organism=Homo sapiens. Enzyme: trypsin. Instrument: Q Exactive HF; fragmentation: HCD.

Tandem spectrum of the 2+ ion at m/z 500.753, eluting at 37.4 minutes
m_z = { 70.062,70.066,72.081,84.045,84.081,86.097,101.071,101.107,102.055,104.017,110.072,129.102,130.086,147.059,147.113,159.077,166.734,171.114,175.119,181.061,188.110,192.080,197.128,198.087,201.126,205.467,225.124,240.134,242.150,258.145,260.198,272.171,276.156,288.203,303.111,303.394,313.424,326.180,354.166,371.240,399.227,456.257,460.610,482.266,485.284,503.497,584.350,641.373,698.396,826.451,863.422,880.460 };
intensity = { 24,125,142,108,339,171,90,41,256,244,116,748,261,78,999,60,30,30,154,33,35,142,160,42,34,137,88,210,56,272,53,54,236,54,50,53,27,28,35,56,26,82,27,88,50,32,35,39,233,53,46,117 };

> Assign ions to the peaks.
y1 175.119
y3 371.240
y4 485.284
y5 584.350
y6 641.373
y7 698.396
y8 826.451
b2 303.111
a1 147.059
P immonium 70.066
V immonium 72.081
Q-NH3 immonium 84.045
Q immonium 101.071

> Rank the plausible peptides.
C[Propionamide]QGGVNPVR
Estimated probability: 99%